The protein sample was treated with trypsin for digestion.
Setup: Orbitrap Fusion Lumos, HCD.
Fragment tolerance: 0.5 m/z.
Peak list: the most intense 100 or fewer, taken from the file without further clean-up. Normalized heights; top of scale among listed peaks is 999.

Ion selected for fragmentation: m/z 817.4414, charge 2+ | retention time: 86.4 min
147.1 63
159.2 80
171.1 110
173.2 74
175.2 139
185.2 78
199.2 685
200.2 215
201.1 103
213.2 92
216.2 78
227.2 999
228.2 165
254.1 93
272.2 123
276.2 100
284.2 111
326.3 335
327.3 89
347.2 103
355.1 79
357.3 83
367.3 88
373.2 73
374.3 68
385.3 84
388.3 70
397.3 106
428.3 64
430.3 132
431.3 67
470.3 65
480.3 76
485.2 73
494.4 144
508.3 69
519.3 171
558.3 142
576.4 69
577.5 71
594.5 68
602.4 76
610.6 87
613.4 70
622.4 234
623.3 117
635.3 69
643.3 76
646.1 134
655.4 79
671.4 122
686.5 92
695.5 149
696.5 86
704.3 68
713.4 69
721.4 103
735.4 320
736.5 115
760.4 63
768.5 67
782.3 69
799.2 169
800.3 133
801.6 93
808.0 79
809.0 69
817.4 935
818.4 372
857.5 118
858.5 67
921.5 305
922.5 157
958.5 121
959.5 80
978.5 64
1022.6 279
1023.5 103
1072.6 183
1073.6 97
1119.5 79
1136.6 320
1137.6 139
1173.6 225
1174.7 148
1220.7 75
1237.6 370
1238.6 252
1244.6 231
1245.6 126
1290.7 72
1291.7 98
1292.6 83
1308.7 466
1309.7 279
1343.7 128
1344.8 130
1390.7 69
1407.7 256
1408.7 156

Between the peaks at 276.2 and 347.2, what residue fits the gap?
Gap of 71.0 observed, consistent with residue mass 71.0 for alanine (A).

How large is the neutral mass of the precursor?
1632.868 Da, found by subtracting 1.00728 from the m/z and multiplying the difference by 2.

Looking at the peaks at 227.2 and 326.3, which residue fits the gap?
Gap: 99.1 | Match: valine (V) | Residue mass: 99.1

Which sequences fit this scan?
* LIVATNTWLQM[+15.9949]ATR - secure

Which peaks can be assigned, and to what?
159.2 is imm. W | 175.2 is y1 | 199.2 is a2 | 227.2 is b2 | 276.2 is y2 | 326.3 is b3 | 347.2 is y3 | 397.3 is b4 | 470.3 is a5 | 480.3 is b5-H2O | 494.4 is y4 | 594.5 is b6-H2O | 622.4 is y5 | 623.3 is y5 M+1 | 695.5 is b7-H2O or y12-H2O++ | 713.4 is b7 | 735.4 is y6 | 736.5 is y6 M+1 | 921.5 is y7 | 922.5 is y7 M+1 | 1022.6 is y8 | 1023.5 is y8 M+1 | 1119.5 is y9-NH3 | 1136.6 is y9 | 1137.6 is y9 M+1 | 1220.7 is y10-NH3 | 1237.6 is y10 | 1238.6 is y10 M+1 | 1290.7 is y11-H2O | 1291.7 is y11-NH3 | 1292.6 is y11-NH3 M+1 | 1308.7 is y11 | 1309.7 is y11 M+1 | 1390.7 is y12-NH3 | 1407.7 is y12 | 1408.7 is y12 M+1

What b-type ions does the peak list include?
b2, b3, b4 and b7.

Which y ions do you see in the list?
y1, y2, y3, y4, y5, y6, y7, y8, y9, y10, y11 and y12.

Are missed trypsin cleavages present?
Count: 0.